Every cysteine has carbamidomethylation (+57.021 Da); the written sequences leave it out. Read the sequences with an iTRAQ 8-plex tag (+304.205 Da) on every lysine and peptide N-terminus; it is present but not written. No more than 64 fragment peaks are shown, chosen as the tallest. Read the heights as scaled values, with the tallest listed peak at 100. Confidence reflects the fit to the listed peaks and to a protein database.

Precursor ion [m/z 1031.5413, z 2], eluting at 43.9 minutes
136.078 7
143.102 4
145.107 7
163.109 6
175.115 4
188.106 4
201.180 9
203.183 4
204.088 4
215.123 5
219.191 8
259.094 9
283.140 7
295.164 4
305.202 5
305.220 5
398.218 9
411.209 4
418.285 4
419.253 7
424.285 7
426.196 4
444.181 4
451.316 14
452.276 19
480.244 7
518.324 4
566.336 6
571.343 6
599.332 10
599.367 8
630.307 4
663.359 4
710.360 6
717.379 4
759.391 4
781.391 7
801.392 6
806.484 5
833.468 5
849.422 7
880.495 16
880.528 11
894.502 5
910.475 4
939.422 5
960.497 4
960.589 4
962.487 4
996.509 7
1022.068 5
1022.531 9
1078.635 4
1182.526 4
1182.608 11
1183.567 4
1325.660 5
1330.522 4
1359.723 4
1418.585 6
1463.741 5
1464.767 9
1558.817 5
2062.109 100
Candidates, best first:
- FFPWNADPANFK [0.99]
Mods: only the fixed ones
Elemental formula: C86[13C]14H140N22[15N]2O23
Calculated monoisotopic mass: 2061.0934 Da
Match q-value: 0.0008
Order taken from the database: P3-N5, A6-D7, P8-N10
Labelled peaks:
136.078 7 ?
143.102 4 ?
145.107 7 ?
163.109 6 ?
175.115 4 ?
188.106 4 ?
201.180 9 ?
203.183 4 ?
204.088 4 ?
215.123 5 ?
219.191 8 ?
259.094 9 ?
283.140 7 int PAN
295.164 4 ?
305.202 5 ?
305.220 5 ?
398.218 9 ?
411.209 4 ?
418.285 4 ?
419.253 7 ?
424.285 7 a1+
426.196 4 ?
444.181 4 ?
451.316 14 y1+
452.276 19 b1+
480.244 7 ?
518.324 4 ?
566.336 6 ?
571.343 6 a2+
599.332 10 ?
599.367 8 b2+
630.307 4 ?
663.359 4 ?
710.360 6 ?
717.379 4 ?
759.391 4 ?
781.391 7 ?
801.392 6 ?
806.484 5 ?
833.468 5 ?
849.422 7 ?
880.495 16 ?
880.528 11 y5+
894.502 5 ?
910.475 4 ?
939.422 5 ?
960.497 4 ?
960.589 4 ?
962.487 4 ?
996.509 7 b5+
1022.068 5 ?
1022.531 9 precursor-H2O++
1078.635 4 ?
1182.526 4 ?
1182.608 11 b7+
1183.567 4 ?
1325.660 5 ?
1330.522 4 ?
1359.723 4 ?
1418.585 6 ?
1463.741 5 y10+
1464.767 9 b10+
1558.817 5 ?
2062.109 100 precursor+

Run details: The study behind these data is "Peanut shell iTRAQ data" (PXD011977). This one is from Arachis hypogaea. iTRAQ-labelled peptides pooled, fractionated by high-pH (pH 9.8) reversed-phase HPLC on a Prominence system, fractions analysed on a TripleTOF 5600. Sample details: run type: fraction series; material: shell; extract: high-pH reversed-phase peptide fraction; itraq channels: mixed treatment conditions. The protease here was trypsin. Data were collected on TripleTOF 5600.